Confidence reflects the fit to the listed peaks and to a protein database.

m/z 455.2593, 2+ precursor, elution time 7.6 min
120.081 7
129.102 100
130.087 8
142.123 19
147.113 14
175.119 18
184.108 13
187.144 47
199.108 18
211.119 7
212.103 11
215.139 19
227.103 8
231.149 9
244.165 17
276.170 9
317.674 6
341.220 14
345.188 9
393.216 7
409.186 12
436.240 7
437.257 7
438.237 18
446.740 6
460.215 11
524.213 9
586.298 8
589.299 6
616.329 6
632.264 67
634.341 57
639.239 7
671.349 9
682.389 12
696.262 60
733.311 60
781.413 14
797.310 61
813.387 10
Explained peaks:
y1: 147.113
y4: 436.240
y6: 634.341
y6^2: 317.674
y7: 781.413
b2: 276.170
y1-18: 129.102
y1-17: 130.087
y6-18: 616.329
parent-17^2: 446.740
imm F: 120.081
Rank 1: KFPTSTTK - 0.90
Molecular formula: C41H68N10O13
Calculated mass: 908.4967 Da
Error: +8.0 ppm
Share of listed intensity explained: 29%
Backbone bonds with an ion: 4 of 7
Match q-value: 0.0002
Residues whose order the peaks leave open: P3-T4, S5-T7
Likely co-fragmented peptide: ITGDDSM[+15.9949]R (2+, m/z 455.70): y1 175.119, b2 215.139, y3 409.186, y4 524.213, y5 639.239, y6 696.262, y7 797.310

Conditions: Sample details: strain: H9c2. The protease here was trypsin. The data were collected using HCD fragmentation.